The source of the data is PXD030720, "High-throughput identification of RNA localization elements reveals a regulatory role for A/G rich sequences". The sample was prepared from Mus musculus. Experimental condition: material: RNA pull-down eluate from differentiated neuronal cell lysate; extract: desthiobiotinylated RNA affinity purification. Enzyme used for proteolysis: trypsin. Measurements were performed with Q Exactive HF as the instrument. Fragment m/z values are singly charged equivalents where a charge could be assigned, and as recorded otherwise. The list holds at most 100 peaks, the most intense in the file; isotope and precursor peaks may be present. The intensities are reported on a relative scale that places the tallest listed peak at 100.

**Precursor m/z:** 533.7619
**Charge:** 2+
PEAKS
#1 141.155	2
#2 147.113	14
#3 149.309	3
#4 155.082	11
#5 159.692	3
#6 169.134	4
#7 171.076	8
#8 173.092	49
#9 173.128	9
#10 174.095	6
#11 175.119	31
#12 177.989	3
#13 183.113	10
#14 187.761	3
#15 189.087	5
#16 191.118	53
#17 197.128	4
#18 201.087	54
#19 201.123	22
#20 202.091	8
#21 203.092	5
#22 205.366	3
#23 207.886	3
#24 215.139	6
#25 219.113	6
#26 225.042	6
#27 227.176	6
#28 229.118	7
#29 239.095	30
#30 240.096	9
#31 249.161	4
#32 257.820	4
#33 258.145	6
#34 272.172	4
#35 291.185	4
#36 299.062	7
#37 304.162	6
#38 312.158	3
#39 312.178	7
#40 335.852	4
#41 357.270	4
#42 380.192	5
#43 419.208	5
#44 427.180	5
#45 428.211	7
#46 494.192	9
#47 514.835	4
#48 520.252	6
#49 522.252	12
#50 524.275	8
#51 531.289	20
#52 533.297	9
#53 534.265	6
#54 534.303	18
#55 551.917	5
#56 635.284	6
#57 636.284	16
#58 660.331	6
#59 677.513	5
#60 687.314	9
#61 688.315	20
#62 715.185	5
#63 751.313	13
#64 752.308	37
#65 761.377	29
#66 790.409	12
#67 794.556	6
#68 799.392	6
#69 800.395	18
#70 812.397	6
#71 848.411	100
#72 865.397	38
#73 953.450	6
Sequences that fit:
  AFSTEVQER, probability 0.99
Mods: none; Molecular formula: C45H71N13O17; Theoretical neutral mass: 1065.5091 Da; Intensity explained: 28%; Protein: Rho guanine nucleotide exchange factor 40 (Arhgef40, Q3UPH7); Protein positions: 824-832; Species: Mus musculus; Measured neutral mass: 1065.509 Da; Residues whose order the peaks leave open: A1-F2, V6-Q7
Peak annotations:
175.119  y(1)+
304.162  y(2)+
531.289  y(4)+
660.331  y(5)+
761.377  y(6)+
848.411  y(7)+
219.113  b(2)+
191.118  a(2)+